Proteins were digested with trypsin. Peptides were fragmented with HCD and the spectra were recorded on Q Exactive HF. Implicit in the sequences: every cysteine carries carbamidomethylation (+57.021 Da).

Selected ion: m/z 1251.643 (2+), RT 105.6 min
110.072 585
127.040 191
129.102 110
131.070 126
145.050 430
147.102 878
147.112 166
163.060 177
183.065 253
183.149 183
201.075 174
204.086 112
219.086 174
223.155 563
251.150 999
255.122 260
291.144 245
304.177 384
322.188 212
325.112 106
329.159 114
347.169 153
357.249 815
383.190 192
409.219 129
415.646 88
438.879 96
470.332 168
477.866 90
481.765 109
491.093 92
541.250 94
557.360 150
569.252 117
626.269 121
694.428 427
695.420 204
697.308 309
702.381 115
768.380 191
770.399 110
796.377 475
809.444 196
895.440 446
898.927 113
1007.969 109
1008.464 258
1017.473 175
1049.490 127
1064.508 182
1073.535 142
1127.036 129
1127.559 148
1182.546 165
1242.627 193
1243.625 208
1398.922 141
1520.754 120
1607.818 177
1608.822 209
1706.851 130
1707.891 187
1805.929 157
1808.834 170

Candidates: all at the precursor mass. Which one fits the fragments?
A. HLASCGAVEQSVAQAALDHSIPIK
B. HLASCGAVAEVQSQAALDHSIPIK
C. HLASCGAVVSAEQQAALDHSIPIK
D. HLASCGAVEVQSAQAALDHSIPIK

HLASCGAVVSAEQQAALDHSIPIK, candidate C. Matched b and y ions by option: 15 for A, 15 for B, 18 for C and 15 for D.

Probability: 0.99
Fragment matches: {"110.072": "Imm-H", "129.102": "y_1-H2O", "147.112": "y_1", "223.155": "a_2", "251.150": "b_2", "304.177": "b_3-H2O", "322.188": "b_3", "357.249": "y_3", "409.219": "b_4", "470.332": "y_4", "541.250": "a_5", "557.360": "y_5", "569.252": "b_5", "626.269": "b_6", "694.428": "y_6", "697.308": "b_7", "768.380": "a_8", "796.377": "b_8", "809.444": "y_7", "895.440": "b_9", "1007.969": "b_20-H2O 2+", "1008.464": "b_20-NH3 2+", "1064.508": "b_21-H2O 2+", "1073.535": "b_21 2+", "1182.546": "b_12", "1242.627": "p-H2O 2+", "1607.818": "y_15", "1608.822": "y_15 iso1", "1808.834": "b_18"}